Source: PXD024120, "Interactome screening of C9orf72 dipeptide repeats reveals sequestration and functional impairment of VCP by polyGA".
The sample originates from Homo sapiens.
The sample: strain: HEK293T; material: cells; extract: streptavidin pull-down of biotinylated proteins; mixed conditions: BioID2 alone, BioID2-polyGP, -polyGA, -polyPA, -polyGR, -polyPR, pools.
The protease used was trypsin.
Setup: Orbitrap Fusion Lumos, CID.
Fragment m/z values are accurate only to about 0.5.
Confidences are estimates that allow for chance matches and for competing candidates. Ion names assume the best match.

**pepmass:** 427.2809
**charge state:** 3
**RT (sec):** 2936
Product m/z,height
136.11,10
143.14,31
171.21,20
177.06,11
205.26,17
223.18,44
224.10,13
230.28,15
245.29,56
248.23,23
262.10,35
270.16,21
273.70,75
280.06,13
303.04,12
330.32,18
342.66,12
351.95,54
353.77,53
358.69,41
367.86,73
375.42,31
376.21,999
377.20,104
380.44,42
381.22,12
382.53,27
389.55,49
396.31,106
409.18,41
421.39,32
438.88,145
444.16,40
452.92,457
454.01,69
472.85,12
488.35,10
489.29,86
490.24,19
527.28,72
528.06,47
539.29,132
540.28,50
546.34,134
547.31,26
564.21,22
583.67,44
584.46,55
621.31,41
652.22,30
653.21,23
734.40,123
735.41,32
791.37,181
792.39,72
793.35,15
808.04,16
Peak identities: y1 at 376.21, y2 at 489.29, y3 at 546.34, b5 at 564.21, b6 at 621.31, b7 at 734.40, b7^2+ at 367.86, b8 at 791.37, b8^2+ at 396.31, b9^2+ at 452.92, a2 at 223.18, y1 isotope at 377.20, y2 isotope at 490.24, y3 isotope at 547.31, b7 isotope at 735.41, b8 isotope at 792.39
What it could be:
  LHSLIGLGIK(tmt) [near certain]
Elemental formula: C57[13C]4H107N14[15N]O14 | Mass error: -1.4 ppm | Share of listed intensity explained: 62% | Protein: Nucleolar protein 8 (NOL8, Q76FK4) | Position in protein: 348-357 | Measured neutral mass: 1278.821 Da